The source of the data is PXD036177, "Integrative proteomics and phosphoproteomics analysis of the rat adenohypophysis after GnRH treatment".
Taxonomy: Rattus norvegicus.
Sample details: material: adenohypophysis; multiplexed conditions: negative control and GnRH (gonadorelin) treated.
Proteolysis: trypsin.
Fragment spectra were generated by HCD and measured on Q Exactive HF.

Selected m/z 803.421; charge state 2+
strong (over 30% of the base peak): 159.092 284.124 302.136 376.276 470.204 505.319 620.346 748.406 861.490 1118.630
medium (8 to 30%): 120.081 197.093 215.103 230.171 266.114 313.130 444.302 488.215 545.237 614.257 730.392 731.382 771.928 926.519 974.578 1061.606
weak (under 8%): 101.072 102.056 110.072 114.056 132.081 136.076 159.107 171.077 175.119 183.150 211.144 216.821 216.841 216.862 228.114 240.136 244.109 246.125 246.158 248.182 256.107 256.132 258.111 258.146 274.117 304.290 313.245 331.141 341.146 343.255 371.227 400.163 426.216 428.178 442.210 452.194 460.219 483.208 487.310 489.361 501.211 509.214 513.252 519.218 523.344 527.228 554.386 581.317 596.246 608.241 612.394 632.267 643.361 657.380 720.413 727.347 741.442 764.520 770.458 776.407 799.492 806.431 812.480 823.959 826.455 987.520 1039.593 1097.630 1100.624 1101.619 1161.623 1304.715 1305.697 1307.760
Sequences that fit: {"[+42.0106]-ATSWGSILQDEK[+229.1629]": "firm"}
Chemical formula: C68[13C]4H113N16[15N]O24; Explained intensity: 75%; Measured neutral mass: 1604.827 Da
Fragment ions: y1 (376.276) | y2 (505.319) | y3 (620.346) | y4 (748.406) | y5 (861.490) | y6 (974.578) | y7 (1061.606) | y8 (1118.630) | y9 (1304.715) | b1 (114.056) | b2 (215.103) | b3 (302.136) | b4 (488.215) | b5 (545.237) | b6 (632.267) | y2-18 (487.310) | y4-18 (730.392) | y4-17 (731.382) | y8-18 (1100.624) | b2-18 (197.093) | b3-18 (284.124) | b4-18 (470.204) | b5-18 (527.228) | b6-18 (614.257) | b7-18 (727.347) | a4 (460.219) | internal GSI-18 (240.136) | internal WG (244.109) | internal SW-28 (246.125) | internal SW-18 (256.107) | internal GSI (258.146) | internal SW (274.117) | internal SWG-18 (313.130) | internal SWG (331.141) | internal GSIL (371.227) | imm(Q) (101.072) | imm(E) (102.056) | imm(W) (159.092) | tag ion (230.171) | y8-18 isotope (1101.619)